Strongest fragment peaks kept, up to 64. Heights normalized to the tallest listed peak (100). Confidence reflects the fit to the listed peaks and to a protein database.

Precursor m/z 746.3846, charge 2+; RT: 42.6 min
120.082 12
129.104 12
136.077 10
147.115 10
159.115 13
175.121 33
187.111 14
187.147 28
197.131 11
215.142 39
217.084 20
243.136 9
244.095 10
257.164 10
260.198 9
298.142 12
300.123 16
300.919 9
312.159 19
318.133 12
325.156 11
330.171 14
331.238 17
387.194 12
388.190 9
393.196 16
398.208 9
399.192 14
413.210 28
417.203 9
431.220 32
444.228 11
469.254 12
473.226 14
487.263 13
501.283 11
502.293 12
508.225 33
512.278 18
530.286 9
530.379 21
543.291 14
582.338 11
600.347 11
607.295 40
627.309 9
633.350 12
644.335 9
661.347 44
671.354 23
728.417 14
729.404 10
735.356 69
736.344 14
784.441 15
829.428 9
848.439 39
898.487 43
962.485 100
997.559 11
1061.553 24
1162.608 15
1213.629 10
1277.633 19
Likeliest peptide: LTDTVNLQVDM(+15.99)AR
Conf.: almost certain
Modified residues: oxidation on M11
Chemical formula: C61H106N18O23S
Share of listed intensity explained: 66%
Bond coverage: 10 of 12
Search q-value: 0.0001
From protein: Alanine--tRNA ligase (alaS, A0ABP2B520)
Protein's organism: Leuconostoc gasicomitatum
Measured neutral mass: 1490.755 Da
Order taken from the database: L1-T2, M11-A12
Peaks accounted for:
962.485,y8
735.356,y6
898.487,y8-CH4SO
607.295,y5
215.142,b2
848.439,y7
508.225,y4
175.121,y1
431.220,b4
413.210,b4-H2O
187.147,a2
1061.553,y9
671.354,y6-CH4SO
217.084,TD internal
312.159,b3-H2O
1277.633,y11
512.278,b5-H2O
300.123,TDT-H2O internal
393.196,y3
784.441,y7-CH4SO
1162.608,y10
330.171,b3
502.293,a5
318.133,TDT internal
197.131,b2-H2O
997.559,y9-CH4SO
444.228,y4-CH4SO
1213.629,y11-CH4SO
530.286,b5
627.309,b6-NH3
644.335,b6
417.203,TDTV internal

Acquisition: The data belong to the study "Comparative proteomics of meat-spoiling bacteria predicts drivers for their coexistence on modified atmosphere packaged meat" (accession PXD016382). Conditions of this sample: material: bacterial cells; medium: meat simulation medium; time: exponential growth phase. Digestion protease: trypsin. How were the spectra acquired? On Q Exactive HF-X, using HCD.